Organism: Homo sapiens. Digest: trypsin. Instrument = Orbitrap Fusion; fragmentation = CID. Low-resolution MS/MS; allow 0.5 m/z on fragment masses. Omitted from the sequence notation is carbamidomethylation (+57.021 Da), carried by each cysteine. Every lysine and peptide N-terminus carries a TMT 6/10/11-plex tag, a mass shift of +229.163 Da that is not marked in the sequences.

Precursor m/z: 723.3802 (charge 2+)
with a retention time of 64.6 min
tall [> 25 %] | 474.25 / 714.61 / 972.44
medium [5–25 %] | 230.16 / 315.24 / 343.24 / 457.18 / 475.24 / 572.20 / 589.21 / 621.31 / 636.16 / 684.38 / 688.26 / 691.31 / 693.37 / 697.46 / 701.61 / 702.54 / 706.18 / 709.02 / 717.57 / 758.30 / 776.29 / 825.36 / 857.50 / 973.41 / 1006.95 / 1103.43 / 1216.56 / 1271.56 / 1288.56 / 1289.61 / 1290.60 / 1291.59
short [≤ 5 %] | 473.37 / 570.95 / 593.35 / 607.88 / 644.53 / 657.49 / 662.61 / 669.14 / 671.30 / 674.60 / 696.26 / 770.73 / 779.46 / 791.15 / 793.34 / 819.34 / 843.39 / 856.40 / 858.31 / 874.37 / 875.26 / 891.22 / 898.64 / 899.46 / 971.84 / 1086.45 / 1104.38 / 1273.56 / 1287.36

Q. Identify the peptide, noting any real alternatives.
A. LMFHVDNGAGR (0.99)

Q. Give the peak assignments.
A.
315.24 a1
343.24 b1
457.18 y5-NH3 or b2-NH3
474.25 b2 or y5
572.20 y6-NH3 or b8++
589.21 y6
593.35 a3
621.31 b3
671.30 y7-NH3
688.26 y7
714.61 p-H2O++
758.30 b4
825.36 y8
857.50 b5
858.31 b5 iso1
972.44 y9
973.41 y9 iso1
1103.43 y10
1104.38 y10 iso1
1271.56 b10